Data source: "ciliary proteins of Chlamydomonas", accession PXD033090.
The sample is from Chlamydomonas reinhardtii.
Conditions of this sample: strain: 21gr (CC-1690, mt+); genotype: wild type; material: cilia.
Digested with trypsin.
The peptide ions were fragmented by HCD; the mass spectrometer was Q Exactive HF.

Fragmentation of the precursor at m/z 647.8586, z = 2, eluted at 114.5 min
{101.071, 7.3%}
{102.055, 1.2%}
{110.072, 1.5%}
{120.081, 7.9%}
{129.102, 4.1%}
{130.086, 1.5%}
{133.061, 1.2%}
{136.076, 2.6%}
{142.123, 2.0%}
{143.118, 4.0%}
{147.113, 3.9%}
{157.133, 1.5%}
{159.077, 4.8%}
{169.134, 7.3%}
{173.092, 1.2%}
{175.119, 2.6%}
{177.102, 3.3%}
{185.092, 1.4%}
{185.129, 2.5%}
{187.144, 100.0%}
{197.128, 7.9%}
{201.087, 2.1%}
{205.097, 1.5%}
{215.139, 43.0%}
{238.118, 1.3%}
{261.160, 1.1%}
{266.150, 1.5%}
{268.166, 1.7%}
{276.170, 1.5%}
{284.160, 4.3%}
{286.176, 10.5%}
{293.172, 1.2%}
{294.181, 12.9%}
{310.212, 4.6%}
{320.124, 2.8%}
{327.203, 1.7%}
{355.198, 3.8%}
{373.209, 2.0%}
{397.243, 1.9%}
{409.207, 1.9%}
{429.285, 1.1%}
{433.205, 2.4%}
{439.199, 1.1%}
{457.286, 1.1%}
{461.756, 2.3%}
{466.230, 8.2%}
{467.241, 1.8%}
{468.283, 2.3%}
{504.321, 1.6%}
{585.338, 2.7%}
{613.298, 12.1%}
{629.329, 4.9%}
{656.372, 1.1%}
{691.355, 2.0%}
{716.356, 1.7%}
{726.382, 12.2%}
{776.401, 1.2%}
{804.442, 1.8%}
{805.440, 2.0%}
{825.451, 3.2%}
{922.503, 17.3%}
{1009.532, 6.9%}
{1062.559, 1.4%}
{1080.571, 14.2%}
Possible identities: {"TLASPVLFGDFK": 0.99}
Theoretical neutral mass: 1293.6969 Da
Precursor error: +4.4 ppm
Share of listed intensity explained: 84%
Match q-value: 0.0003
Measured neutral mass: 1293.703 Da
Termini: one end was not made by the enzyme
Order not fixed by the main ion series: T1-L2
Peak assignments: y1 (147.113), y2 (294.181), y3 (409.207), y4 (466.230), y5 (613.298), y6 (726.382), y7 (825.451), y8 (922.503), y8(2+) (461.756), y9 (1009.532), y10 (1080.571), b2 (215.139), b3 (286.176), b4 (373.209), y1-H2O (129.102), y1-NH3 (130.086), y2-H2O (276.170), y10-H2O (1062.559), b2-H2O (197.128), b3-H2O (268.166), b4-H2O (355.198), a2 (187.144), int(LA-CO) (157.133), int(AS) (159.077), int(FG-CO) (177.102), int(SP) (185.092), int(LA) (185.129), int(FG) (205.097), int(LF) (261.160), int(SPV-H2O) (266.150), int(SPV) (284.160), int(PVL) (310.212), int(FGD) (320.124), int(SPVL) (397.243), int(LFGD) (433.205), int(PVLFGD) (629.329), imm(F) (120.081)